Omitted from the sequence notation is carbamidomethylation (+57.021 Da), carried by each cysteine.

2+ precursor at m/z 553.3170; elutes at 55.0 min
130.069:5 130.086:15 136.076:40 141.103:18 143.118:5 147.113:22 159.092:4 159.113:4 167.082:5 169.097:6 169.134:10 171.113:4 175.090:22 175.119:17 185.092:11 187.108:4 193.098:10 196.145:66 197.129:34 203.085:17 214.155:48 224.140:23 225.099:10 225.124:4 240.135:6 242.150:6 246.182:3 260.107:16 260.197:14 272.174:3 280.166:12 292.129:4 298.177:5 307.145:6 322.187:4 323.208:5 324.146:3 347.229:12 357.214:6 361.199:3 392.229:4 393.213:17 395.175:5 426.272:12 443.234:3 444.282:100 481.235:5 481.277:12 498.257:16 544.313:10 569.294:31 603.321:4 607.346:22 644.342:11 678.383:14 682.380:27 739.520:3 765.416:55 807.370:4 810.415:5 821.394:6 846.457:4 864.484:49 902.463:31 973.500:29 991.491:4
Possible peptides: {"QIVSAYPSIK": "confident, 99%"}
Modifications: none | Molecular formula: C51H84N12O15 | Theoretical neutral mass: 1104.6179 Da | Precursor mass error: +1.4 ppm | Protein match: Isoliquiritigenin 2'-O-methyltransferase (KK1_046248, A0A151QRR7) | Position in protein: 222-231 | Protein's organism: Cajanus cajan | Measured neutral mass: 1104.619 Da | Residues the ladder does not order: Q1-I2
Peak labels: y1-NH3 at 130.086, imm. Y at 136.076, y1 at 147.113, internal VS-CO at 159.113, internal PS-H2O at 167.082, internal VS-H2O at 169.097, internal PS at 185.092, internal VS at 187.108, a2 at 214.155, b2-H2O at 224.140, b2-NH3 at 225.124, b2 at 242.150, y2 at 260.197, internal PSI-H2O at 280.166, internal PSI at 298.177, b3-H2O at 323.208, y3 at 347.229, y4-H2O at 426.272, y4 at 444.282, b5-H2O at 481.277, precursor-H2O 2+ at 544.313, y5 at 607.346, b6-H2O at 644.342, y6 at 678.383, y7 at 765.416, y8 at 864.484

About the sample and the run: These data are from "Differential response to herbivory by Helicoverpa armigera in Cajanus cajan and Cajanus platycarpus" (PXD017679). The sample material stems from Cajanus cajan. Enzyme used for proteolysis: trypsin. Source instrument: Q Exactive HF.